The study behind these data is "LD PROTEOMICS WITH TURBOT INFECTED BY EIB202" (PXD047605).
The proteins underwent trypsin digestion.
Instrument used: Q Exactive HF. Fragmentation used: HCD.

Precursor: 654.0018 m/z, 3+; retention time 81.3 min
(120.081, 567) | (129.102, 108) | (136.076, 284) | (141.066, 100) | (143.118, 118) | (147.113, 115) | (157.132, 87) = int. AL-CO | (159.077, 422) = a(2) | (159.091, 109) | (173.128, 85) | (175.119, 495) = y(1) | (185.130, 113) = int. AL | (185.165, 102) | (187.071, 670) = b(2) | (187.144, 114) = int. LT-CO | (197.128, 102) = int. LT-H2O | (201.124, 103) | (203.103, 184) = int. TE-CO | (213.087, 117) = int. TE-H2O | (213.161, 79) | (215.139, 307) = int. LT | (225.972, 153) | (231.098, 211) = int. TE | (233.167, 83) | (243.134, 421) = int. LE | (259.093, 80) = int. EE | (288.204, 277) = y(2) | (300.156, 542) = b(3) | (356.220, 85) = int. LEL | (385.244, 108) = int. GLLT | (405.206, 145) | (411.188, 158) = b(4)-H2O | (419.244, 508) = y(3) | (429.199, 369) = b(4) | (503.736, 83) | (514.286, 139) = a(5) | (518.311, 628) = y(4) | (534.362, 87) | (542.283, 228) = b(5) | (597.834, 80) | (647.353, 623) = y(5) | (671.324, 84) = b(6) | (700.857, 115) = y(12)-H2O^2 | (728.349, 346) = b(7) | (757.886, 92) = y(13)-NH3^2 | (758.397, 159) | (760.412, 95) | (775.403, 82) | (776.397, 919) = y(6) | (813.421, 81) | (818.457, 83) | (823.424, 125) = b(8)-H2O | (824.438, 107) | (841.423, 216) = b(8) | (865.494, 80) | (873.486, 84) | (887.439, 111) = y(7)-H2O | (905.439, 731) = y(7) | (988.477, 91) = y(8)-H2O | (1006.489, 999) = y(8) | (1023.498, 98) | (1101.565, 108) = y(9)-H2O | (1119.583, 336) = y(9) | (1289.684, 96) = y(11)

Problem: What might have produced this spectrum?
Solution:
1. DALELEGLLTEEEVMIR, almost certain

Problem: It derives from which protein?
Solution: Glutaryl-CoA dehydrogenase, mitochondrial (gcdhb, A0A8D3BML9), residues 54 to 70 (shared; other genes: 1).

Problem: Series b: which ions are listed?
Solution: b2, b3, b4, b5, b6, b7 and b8.

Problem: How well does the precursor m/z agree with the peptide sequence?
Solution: The mass error is -1.8 ppm, as the calculated m/z is 654.0030.

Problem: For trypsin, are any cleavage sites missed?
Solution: Zero missed sites.